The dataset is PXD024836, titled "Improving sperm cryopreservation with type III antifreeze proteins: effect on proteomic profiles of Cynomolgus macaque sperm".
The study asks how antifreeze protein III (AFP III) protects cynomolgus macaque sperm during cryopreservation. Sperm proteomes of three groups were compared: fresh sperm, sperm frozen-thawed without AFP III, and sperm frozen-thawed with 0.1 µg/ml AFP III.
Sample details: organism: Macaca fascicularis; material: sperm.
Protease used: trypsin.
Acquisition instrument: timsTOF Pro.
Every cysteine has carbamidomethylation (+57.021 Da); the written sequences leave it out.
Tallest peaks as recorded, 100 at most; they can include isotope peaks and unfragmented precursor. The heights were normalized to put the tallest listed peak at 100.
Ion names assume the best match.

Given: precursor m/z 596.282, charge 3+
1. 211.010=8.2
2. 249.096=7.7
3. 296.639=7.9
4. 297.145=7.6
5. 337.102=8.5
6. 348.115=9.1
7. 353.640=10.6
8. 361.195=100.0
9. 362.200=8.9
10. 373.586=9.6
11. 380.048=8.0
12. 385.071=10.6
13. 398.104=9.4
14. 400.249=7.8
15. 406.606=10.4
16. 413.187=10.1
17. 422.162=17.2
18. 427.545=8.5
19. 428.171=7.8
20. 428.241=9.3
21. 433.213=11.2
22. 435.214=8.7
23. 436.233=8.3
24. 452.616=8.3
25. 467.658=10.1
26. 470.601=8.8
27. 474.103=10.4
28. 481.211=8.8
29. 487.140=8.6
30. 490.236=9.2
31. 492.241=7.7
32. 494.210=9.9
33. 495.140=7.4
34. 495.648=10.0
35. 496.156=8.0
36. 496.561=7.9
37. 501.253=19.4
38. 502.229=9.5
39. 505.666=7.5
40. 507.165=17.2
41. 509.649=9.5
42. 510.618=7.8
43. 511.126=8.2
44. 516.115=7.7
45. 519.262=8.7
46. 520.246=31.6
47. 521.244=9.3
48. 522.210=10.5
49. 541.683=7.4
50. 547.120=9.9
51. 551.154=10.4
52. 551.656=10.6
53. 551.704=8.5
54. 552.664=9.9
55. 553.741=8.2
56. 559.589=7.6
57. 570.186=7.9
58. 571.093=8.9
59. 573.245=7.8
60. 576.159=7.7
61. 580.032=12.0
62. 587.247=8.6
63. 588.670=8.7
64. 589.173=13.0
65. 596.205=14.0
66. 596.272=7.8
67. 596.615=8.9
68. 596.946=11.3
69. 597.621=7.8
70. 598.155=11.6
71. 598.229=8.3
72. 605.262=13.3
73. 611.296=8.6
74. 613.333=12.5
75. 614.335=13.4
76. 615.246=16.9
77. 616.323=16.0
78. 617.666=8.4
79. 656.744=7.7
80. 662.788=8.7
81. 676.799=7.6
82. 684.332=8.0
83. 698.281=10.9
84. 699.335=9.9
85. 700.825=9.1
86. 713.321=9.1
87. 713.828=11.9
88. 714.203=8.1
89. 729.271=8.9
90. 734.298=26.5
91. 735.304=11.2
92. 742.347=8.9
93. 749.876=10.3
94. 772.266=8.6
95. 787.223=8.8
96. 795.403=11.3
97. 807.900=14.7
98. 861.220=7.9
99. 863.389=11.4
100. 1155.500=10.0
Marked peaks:
y2 +WR: 361.195
y4 +ED: 605.262
y5 +E: 734.298
y11²⁺: 713.321
b2 +[-17.0265]-QH: 249.096
b4 +LA: 433.213
b5 +S: 520.246
b12²⁺: 713.828
y4-H2O: 587.247
b5-H2O: 502.229
y2+i: 362.200
y5+i: 735.304
Potential peptides:
1. [-17.0265]-QHLASIYEKEEDWR - strong
Chemical formula: C80H115N21O26
Calculated monoisotopic mass: 1785.8322 Da
Precursor neutral mass: 1785.824 Da
Residues whose order the peaks leave open: Q1-H2, I6-K9, E11-D12, W13-R14